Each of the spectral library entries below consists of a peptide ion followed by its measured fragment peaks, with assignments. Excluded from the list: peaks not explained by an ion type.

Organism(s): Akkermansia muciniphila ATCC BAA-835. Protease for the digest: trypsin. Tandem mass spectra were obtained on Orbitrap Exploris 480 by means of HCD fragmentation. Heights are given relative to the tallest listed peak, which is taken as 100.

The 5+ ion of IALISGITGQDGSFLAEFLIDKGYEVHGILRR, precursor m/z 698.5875
101.071   12 <immonium Q>
120.081   37 <immonium F>
157.133   26 <a2>
159.076   12 <int. TG>
175.119   10 <y1>
185.128   51 <b2>
186.087   18 <int. GQ>
258.144   10 <int. ISG>
287.135   14 <int. TGQ>
298.212   40 <b3>
359.191   10 <int. SGIT>
376.237   11 <y6 2+>
402.162   15 <int. TGQD>
411.296   11 <b4>
537.346   12 <b6-H2O>
555.350   50 <b6>
600.338   20 <y10 2+>
664.384   41 <y11 2+>
668.435   17 <b7>
672.711   47 <y17 3+>
710.400   38 <y18 3+>
721.896   28 <y12 2+>
759.423   28 <y19 3+>
778.439   42 <y13 2+>
788.438   11 <y20 3+>
807.446   47 <y21 3+>
834.979   33 <y14 2+>
845.788   59 <y22 3+>
888.474   10 <y23 3+>
907.483   16 <y24 3+>
908.512   54 <y15 2+>
941.163   17 <y25 3+>
973.036   43 <y16 2+>
1008.557   100 <y17 2+>
1065.103   38 <y18 2+>
1138.636   17 <y19 2+>
1210.659   16 <y21 2+>
1268.182   18 <y22 2+>
ID confidence: high

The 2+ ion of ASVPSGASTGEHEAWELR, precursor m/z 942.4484
159.076   2 <b2>
175.119   3 <y1>
185.092   1 <int. PS>
240.134   6 <b3-H2O>
242.114   2 <int. PSG>
288.203   6 <y2>
313.151   4 <int. PSGA>
400.180   1 <int. PSGAS>
417.246   3 <y3>
481.240   1 <b6-H2O>
552.277   1 <b7-H2O>
603.325   3 <y4>
657.806   3 <y11 2+>
674.364   5 <y5>
693.323   1 <y12 2+>
721.836   6 <y13 2+>
765.354   5 <y14 2+>
803.406   4 <y6>
804.875   9 <y15-H2O 2+>
813.879   100 <y15 2+>
863.413   7 <y16 2+>
933.451   3 <parent-H2O 2+>
940.465   7 <y7>
1069.505   2 <y8>
1126.526   9 <y9>
1210.537   2 <b13>
1227.572   6 <y10>
1314.607   11 <y11>
1385.651   2 <y12>
1442.669   4 <y13>
1529.698   4 <y14>
1626.754   13 <y15>
ID confidence: high

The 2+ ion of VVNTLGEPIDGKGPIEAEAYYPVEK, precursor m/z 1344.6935
197.128   4 <int. PV>
216.098   4 <int. NT>
258.144   5 <y2-H2O>
276.155   10 <y2>
313.186   5 <b3>
326.171   11 <int. PID>
396.223   9 <b4-H2O>
414.234   15 <b4>
428.251   5 <int. VNTL>
454.266   4 <y4-H2O>
472.276   100 <y4>
499.324   4 <a5>
509.308   10 <b5-H2O>
511.287   14 <int. PIDGK>
527.318   8 <b5>
566.329   3 <b6-H2O>
567.317   3 <b6-NH3>
584.341   4 <b6>
635.339   28 <y5>
685.388   4 <a7>
695.373   9 <b7-H2O>
696.358   19 <b7-NH3>
713.382   16 <b7>
798.402   10 <y6>
810.433   3 <b8>
869.441   10 <y7>
945.995   4 <b19 2+>
988.504   20 <y18 2+>
998.482   5 <y8>
1038.550   6 <b10>
1069.520   7 <y9>
1081.543   8 <y20 2+>
1138.085   4 <y21 2+>
1188.605   4 <y22 2+>
1198.565   4 <y10>
1245.629   6 <y23 2+>
1280.686   4 <b13>
1335.692   7 <parent-H2O 2+>
1336.188   17 <parent-NH3 2+>
1408.701   5 <y12>
1465.721   15 <y13>
1650.844   13 <y15>
1765.866   3 <y16>
1976.017   10 <y18>
ID confidence: high